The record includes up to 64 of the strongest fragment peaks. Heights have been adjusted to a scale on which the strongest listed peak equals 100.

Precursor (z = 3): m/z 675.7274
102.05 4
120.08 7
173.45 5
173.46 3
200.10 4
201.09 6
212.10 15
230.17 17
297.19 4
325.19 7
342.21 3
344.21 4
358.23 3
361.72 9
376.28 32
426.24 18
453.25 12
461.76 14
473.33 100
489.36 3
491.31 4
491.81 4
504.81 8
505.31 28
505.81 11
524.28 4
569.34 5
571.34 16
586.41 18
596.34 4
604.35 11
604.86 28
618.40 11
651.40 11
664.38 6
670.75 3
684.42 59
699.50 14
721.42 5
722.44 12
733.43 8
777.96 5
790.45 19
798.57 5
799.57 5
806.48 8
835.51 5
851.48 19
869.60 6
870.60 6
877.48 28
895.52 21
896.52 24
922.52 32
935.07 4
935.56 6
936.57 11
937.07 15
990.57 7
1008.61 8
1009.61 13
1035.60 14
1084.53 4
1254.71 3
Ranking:
1) (+229.16)-NPPLAEALLSGDLEK(+229.16) (near certain)
Share of listed intensity explained: 30%
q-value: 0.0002
Organism: Homo sapiens
Order taken from the database: P2-L4
Peaks accounted for: 376.28 y1, 505.31 y2, 618.40 y3, 733.43 y4, 790.45 y5, 877.48 y6, 990.57 y7, 344.21 b1, 651.40 b4, 722.44 b5, 851.48 b6, 922.52 b7, 1035.60 b8, 102.05 immonium E, 230.17 intact tag

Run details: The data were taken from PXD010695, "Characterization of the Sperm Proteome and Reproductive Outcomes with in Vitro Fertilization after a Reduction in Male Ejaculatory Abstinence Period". Species of origin: Homo sapiens. Sample conditions: material: sperm from semen; clinical group: normal. Cleaved with trypsin. Mass spectrometer: Orbitrap Fusion. Fragmentation method: HCD.